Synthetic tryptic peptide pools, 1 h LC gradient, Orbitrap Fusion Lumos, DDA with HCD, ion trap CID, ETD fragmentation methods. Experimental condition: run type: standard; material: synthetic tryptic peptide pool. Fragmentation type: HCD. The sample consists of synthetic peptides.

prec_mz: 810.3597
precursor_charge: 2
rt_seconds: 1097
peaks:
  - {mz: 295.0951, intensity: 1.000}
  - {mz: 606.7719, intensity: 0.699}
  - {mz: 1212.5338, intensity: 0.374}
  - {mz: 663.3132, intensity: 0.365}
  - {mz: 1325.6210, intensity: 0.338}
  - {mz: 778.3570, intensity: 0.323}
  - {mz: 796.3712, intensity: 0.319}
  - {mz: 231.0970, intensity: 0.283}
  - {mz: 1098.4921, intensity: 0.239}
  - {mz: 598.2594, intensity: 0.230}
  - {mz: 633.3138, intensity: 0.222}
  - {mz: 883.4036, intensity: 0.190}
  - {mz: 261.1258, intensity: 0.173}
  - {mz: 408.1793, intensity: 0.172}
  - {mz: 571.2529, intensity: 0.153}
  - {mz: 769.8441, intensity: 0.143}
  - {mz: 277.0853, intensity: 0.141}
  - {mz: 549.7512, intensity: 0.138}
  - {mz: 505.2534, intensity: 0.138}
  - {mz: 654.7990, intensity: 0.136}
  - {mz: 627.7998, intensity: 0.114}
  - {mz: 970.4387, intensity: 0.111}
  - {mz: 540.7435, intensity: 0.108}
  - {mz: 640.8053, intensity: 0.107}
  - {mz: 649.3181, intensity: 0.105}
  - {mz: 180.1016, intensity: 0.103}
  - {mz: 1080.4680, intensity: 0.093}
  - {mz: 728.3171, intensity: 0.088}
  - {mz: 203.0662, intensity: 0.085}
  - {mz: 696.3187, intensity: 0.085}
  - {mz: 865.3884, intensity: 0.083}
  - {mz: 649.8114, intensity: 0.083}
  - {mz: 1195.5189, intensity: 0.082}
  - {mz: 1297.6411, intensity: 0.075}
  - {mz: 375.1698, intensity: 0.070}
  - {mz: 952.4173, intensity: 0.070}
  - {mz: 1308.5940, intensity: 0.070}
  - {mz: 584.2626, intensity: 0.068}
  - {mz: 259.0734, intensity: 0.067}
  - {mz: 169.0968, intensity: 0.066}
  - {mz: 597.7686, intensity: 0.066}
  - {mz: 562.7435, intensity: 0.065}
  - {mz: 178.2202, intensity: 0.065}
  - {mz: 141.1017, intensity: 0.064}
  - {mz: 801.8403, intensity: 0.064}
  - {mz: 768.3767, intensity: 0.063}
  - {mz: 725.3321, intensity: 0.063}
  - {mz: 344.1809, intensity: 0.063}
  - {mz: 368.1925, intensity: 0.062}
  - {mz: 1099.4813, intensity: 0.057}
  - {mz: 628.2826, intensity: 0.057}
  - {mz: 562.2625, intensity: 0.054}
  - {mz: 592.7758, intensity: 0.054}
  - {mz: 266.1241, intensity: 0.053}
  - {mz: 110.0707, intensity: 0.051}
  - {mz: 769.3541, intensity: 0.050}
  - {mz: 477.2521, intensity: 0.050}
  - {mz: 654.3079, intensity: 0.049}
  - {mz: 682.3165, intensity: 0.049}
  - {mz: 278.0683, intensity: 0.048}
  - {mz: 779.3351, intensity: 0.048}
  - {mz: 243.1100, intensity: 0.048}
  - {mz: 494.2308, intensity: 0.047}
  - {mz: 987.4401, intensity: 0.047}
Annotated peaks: 295.10 [y2 +M(ox)E] | 408.18 [y3 +L] | 169.10 [b2 +AP] | 368.19 [b4 +AQ] | 505.25 [b5 +H] | 633.31 [b6 +Q] | 796.37 [b7 +Y] | 883.40 [b8 +S] | 970.44 [b9 +S] | 1098.49 [b10 +Q] | 549.75 [b10++] | 1212.53 [b11 +N] | 606.77 [b11++] | 1325.62 [b12 +L] | 663.31 [b12++] | 231.10 [y2-CH4SO] | 277.09 [y2-H2O] | 344.18 [y3-CH4SO] | 778.36 [b7-H2O] | 865.39 [b8-H2O] | 952.42 [b9-H2O] | 540.74 [b10-H2O++] | 1195.52 [b11-NH3] | 597.77 [b11-H2O++] | 598.26 [b11-NH3++] | 1308.59 [b12-NH3] | 654.31 [b12-H2O++] | 654.80 [b12-NH3++] | 728.32 [b13-NH3++] | 141.10 [a2] | 477.25 [a5] | 768.38 [a7] | 1297.64 [a12] | 801.84 [parent-NH3++] | 243.11 [internal QN] | 261.13 [internal LM(ox)] | 266.12 [internal QH] | 375.17 [internal NLM(ox)] | 725.33 [internal PAQHQY] | 110.07 [H immonium] | 1099.48 [b10 isotope]
Call: APAQHQYSSQNLM(ox)E, 99%
Elemental formula: C67H102N20O25S | Theoretical neutral mass: 1618.7046 Da | Matched intensity: 80% | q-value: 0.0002 | Neutral mass: 1618.705 Da | Order not shown by the fragments: A1-P2, A3-Q4, M13-E14